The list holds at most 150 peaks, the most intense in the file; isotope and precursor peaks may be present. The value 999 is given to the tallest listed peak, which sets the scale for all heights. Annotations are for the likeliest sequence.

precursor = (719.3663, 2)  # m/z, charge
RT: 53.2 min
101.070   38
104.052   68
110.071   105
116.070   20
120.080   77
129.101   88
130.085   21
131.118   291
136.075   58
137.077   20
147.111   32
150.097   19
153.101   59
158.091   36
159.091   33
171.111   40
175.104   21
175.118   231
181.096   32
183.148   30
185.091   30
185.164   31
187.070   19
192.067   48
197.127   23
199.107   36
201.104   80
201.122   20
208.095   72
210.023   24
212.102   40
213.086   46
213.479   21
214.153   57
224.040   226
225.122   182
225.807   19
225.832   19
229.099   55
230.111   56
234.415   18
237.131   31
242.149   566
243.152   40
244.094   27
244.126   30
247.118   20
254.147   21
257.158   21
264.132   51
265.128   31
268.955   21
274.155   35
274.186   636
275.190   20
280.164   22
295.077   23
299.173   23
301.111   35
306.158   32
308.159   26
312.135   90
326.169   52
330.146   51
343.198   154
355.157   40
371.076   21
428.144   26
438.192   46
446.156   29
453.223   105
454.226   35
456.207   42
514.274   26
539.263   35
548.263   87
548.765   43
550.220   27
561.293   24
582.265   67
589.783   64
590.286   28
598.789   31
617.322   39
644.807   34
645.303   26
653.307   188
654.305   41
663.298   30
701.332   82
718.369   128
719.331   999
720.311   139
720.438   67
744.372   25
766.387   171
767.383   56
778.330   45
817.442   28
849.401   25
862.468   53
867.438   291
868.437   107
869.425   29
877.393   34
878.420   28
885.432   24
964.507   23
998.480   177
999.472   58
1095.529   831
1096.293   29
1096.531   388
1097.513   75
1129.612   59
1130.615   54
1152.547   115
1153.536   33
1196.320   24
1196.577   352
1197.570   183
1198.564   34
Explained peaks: 175.12: y1 | 306.16: y2 | 453.22: y3 | 582.27: y4 | 653.31: y5 | 766.39: y6 | 867.44: y7 | 998.48: y8 | 1095.53: y9 | 548.26: y9 2+ | 1196.58: y10 | 598.79: y10 2+ | 242.15: b2 | 343.20: b3 | 158.09: y1-NH3 | 539.26: y9-H2O 2+ | 589.78: y10-H2O 2+ | 225.12: b2-NH3 | 326.17: b3-NH3 | 214.15: a2 | 171.11: int(TP-CO) | 181.10: int(TP-H2O) | 199.11: int(TP) | 201.10: int(PM-CO) | 212.10: int(QT-H2O) | 229.10: int(PM) | 230.11: int(QT) | 312.14: int(TPM-H2O) | 330.15: int(TPM) | 101.07: imm Q | 104.05: imm M | 120.08: imm F | 243.15: b2 isotope | 454.23: y3 isotope | 548.77: y9 2+ isotope | 590.29: y10-H2O 2+ isotope | 654.31: y5 isotope | 868.44: y7 isotope | 1096.53: y9 isotope | 1197.57: y10 isotope | 1198.56: y10 2nd isotope
Proposed peptides:
- LQTPMTLAEFMR	99%
PTMs: none
Error: +1.7 ppm
Intensity explained: 51%
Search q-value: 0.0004
Precursor neutral mass: 1436.718 Da
Order not shown by the fragments: L1-Q2

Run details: For digestion, trypsin was used. Which instrument? Q Exactive HF.